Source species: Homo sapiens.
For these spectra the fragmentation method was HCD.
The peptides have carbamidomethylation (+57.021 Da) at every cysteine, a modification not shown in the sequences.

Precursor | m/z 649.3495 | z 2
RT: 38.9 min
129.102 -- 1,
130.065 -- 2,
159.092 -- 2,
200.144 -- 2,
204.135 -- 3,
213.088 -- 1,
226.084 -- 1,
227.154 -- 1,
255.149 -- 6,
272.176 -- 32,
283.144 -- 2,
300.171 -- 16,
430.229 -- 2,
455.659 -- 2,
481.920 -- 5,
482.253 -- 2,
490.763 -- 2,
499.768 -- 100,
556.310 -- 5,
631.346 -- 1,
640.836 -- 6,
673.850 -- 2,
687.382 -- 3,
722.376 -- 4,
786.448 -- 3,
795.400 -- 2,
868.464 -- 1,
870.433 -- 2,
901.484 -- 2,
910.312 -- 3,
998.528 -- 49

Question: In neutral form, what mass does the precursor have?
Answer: With 1.00728 as the proton mass, (m/z − 1.00728) × 2 = 1296.684 Da.

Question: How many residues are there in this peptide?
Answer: Residue count: 11.

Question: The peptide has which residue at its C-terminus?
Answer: K, lysine.

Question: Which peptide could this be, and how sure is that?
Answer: WLPDVTRPEGK
Confidence: 99%

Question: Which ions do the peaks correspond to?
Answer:
499.768  y9^2
998.528  y9
272.176  a2
300.171  b2
640.836  prec-NH3^2
556.310  y10^2
204.135  y2
687.382  y6
786.448  y7
430.229  y4
159.092  imm W
490.763  y9-H2O^2
213.088  int. PD
868.464  b7
129.102  y1-H2O

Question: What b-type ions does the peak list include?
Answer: b2 and b7.

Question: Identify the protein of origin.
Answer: Histone-binding protein RBBP4 (RBBP4, Q09028), residues 49 to 59.